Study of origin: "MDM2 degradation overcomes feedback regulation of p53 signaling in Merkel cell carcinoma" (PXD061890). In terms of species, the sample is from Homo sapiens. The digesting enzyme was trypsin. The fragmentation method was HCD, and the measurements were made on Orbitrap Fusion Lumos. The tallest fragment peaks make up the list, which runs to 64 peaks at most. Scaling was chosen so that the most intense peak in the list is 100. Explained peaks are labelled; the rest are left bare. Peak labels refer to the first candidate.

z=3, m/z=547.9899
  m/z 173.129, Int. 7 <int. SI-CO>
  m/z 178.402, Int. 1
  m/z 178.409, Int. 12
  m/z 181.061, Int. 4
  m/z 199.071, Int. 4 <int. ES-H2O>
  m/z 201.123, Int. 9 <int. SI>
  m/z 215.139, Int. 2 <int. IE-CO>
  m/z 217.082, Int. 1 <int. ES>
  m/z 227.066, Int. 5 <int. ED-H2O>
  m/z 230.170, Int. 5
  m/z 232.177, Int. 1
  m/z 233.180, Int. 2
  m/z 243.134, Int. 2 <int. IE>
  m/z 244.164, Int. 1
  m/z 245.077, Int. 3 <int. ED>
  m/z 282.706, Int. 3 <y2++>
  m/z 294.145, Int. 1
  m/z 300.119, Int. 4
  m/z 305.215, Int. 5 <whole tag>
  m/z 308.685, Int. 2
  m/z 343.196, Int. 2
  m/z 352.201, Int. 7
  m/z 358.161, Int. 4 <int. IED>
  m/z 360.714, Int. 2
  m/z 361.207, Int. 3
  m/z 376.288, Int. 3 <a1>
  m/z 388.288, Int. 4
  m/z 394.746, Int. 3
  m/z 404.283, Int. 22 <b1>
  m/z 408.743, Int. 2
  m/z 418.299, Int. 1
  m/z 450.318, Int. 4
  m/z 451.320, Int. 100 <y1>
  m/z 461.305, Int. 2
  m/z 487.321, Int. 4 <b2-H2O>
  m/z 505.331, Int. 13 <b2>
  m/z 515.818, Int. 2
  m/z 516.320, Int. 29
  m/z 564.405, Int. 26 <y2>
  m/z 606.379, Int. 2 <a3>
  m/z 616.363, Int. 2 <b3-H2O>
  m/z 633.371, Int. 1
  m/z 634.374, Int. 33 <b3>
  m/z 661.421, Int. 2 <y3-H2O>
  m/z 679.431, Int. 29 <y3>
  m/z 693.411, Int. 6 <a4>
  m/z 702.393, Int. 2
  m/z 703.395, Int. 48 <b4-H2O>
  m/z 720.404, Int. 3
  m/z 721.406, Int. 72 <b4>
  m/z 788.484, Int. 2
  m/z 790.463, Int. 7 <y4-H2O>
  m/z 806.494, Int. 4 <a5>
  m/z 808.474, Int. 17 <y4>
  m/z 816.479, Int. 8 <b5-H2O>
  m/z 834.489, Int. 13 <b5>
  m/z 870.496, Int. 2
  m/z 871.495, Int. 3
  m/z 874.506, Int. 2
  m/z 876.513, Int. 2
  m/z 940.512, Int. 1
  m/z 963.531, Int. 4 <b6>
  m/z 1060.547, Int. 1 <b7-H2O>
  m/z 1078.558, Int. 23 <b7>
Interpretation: (tmtpro)-VTESIEDIK(tmtpro) (confident, 99%)
Chemical formula: C60[13C]14H126N12[15N]4O24; Calculated monoisotopic mass: 1640.9482 Da; Mass error: -0.2 ppm; Intensity explained: 81%; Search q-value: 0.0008; Organism: Homo sapiens; Precursor neutral mass: 1640.948 Da